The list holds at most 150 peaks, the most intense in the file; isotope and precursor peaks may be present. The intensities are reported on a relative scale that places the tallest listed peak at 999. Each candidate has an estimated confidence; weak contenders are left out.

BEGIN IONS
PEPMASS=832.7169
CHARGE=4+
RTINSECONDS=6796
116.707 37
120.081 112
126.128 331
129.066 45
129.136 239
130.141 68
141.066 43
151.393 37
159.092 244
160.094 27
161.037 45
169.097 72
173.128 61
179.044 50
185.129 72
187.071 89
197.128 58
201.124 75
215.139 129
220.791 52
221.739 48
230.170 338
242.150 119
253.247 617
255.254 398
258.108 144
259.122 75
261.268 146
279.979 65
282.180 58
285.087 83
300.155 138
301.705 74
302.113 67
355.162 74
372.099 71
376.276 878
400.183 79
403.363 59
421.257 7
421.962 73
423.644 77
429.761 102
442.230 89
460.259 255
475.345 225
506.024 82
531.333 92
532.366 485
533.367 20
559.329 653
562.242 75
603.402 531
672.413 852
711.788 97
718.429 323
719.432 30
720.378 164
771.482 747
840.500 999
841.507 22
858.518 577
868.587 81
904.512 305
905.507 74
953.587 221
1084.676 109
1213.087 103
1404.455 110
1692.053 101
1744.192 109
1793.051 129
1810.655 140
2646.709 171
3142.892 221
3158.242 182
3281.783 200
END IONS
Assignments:
y1 +K(+229.16) 376.28
y2 +V 475.35
y3 +G 532.37
y4 +A 603.40
y5 +D 718.43
y6 +W 904.51
b2 +(+229.16)-TE 460.26
b3 +V 559.33
b4 +L 672.41
b5 +V 771.48
b6 +S 858.52
b8 +IL 1084.68
b6-H2O 840.50
b7-H2O 953.59
a3 531.33
AG internal 129.07
SI-CO internal 173.13
LA internal 185.13
GE internal 187.07
TL-H2O internal 197.13
SI internal 201.12
TL internal 215.14
LAG internal 242.15
AGE internal 258.11
GEL internal 300.16
WD internal 302.11
LGND internal 400.18
imm W 159.09
cleaved tag 230.17
reporter 126.13
reporter 129.14
reporter 130.14
imm W 13C 160.09
y3 13C 533.37
y5 13C 719.43
b6-H2O 13C 841.51
Suggested sequence: (+229.16)-TEVLVSILGNDVTLAGELAGELWDAGVK(+229.16) (confidence 90%)
Molecular formula: C144[13C]8H249N33[15N]2O47; Theoretical neutral mass: 3326.8379 Da; Share of listed intensity explained: 68%; From protein: Anticodon-binding domain-containing protein (KIW84_062289, A0A9D4W8E6); Location: 59-86; Species: Pisum sativum; Measured neutral mass: 3326.838 Da; Stretches of unproven order: T1-E2, G9-L22

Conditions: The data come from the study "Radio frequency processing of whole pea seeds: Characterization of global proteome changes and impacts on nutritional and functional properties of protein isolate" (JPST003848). The sample material stems from Lathyrus oleraceus subsp. oleraceus. Conditions of this sample: material: seed protein isolate. For digestion, trypsin was used. Instrument used: Q Exactive.